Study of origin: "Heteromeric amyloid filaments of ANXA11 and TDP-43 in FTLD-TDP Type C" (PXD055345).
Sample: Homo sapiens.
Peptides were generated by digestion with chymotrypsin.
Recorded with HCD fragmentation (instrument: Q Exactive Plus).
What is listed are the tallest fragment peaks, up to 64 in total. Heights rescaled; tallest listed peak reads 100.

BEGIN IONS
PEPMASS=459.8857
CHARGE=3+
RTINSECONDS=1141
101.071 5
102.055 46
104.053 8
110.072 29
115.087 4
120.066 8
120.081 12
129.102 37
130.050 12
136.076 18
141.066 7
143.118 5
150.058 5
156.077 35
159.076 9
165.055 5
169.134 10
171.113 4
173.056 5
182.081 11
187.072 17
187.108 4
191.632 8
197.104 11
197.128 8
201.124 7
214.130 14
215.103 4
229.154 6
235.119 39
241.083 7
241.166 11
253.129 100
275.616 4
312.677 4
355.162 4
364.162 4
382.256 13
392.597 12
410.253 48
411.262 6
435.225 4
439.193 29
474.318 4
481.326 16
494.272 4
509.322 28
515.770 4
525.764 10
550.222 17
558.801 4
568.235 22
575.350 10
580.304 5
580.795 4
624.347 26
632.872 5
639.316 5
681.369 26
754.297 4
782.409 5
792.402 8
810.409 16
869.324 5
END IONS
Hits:
* GRPVVDGEEGEPH [high]
Mods: none
Chemical formula: C57H88N18O22
Theoretical neutral mass: 1376.6321 Da
Precursor error: +2.3 ppm
Bond coverage: 9 of 12
Protein match: Dual specificity mitogen-activated protein kinase kinase 2 (MAP2K2, P36507)
Protein's organism: Homo sapiens
Peak labels:
* 253.129 = y2+
* 410.253 = b4+
* 102.055 = immonium E
* 235.119 = y2-H2O+
* 156.077 = y1+
* 439.193 = y4+
* 110.072 = immonium H
* 509.322 = b5+
* 681.369 = b7+
* 624.347 = b6+
* 568.235 = y5+
* 550.222 = y5-H2O+
* 187.072 = int(GE)
* 481.326 = a5+
* 810.409 = b8+
* 214.130 = b2+
* 382.256 = a4+
* 197.104 = b2-NH3+
* 169.134 = int(PV-CO)
* 159.076 = int(GE-CO)
* 197.128 = int(PV)
* 792.402 = b8-H2O+
* 173.056 = int(DG)
* 869.324 = y8+
* 275.616 = y5-H2O++
* 364.162 = y3-H2O+
* 215.103 = int(VD)
* 312.677 = b6++
* 754.297 = y7+
* 187.108 = int(VD-CO)